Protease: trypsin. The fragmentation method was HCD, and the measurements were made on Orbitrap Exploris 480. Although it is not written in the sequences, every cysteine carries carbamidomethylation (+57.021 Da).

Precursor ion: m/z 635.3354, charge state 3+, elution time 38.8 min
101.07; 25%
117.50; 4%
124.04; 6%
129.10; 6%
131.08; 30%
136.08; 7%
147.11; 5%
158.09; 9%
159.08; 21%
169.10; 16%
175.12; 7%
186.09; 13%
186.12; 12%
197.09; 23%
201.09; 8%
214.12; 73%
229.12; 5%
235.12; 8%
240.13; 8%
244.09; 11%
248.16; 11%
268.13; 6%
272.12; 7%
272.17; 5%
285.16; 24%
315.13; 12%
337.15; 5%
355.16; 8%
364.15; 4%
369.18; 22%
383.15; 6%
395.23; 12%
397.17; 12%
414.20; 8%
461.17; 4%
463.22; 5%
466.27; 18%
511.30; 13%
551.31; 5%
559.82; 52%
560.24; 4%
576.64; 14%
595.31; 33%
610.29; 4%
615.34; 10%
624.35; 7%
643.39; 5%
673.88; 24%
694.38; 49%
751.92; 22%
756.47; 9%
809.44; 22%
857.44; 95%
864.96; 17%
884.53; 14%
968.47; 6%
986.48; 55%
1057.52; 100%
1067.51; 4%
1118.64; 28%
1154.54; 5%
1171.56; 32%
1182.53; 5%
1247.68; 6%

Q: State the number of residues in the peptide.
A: 17 amino acid residues.

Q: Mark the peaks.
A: y1 +R (175.12), y5 (643.39), y6 +L (756.47), y7 +Q (884.53), y8++ +H (511.30), y9 +P (1118.64), y9++ (559.82), y10 +E (1247.68), y10++ (624.35), y11++ +V (673.88), y13++ +GV (751.92), y14++ +D (809.44), b2 +SA (159.08), y1-NH3 (158.09), y9-NH3++ (551.31), y10-H2O++ (615.34), y15-NH3++ (864.96), a2 (131.08), internal-DGV (272.12), internal-AQD (315.13), immonium Q (101.07)

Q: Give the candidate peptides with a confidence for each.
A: SAQDGVVEPHQLQQLVR, probability 99%
Probably mixed in: VNAEYVEAFTK [z=2] - y1 (147.11), b2 (214.12), y2 (248.16), b3 (285.16), y3 (395.23), b4 (414.20), y4 (466.27), y5 (595.31), y6 (694.38), y7 (857.44), y8 (986.48), y9 (1057.52), y10 (1171.56)